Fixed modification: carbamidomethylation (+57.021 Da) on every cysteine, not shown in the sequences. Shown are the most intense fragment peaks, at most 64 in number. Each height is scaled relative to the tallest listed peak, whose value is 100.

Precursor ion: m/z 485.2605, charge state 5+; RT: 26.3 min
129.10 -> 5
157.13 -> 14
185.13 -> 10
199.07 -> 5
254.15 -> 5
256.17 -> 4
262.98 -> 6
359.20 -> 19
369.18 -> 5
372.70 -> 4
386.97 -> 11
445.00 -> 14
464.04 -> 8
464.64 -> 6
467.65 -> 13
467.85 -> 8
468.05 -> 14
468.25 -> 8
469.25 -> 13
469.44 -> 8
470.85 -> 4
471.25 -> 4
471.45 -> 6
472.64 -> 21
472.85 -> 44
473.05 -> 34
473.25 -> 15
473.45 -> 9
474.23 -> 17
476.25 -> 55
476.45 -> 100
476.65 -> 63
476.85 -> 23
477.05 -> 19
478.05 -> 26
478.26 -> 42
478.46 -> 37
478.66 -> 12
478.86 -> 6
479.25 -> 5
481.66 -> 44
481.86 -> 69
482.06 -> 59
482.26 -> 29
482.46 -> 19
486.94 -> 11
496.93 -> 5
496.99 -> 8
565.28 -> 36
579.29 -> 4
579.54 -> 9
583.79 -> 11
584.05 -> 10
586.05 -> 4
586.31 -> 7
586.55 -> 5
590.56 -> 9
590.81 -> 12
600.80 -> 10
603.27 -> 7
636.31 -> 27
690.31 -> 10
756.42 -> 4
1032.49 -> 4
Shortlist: {"[Acetyl]-MAGAGPKRRALAAPAAEEKEEAR": "possible, 60%"}
Neutral mass: 2421.266 Da
Fragment matches: 1032.49 = y9, 565.28 = y10++, 600.80 = y11++, 636.31 = y12++, 481.66 = p-H2O^5, 481.86 = p-NH3^5, 482.06 = p-NH3^5 M+1, 482.26 = p-NH3^5 M+2, 482.46 = p-NH3^5 M+3

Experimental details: Species: Homo sapiens. Cleavage enzyme: trypsin. Fragmentation was carried out by HCD.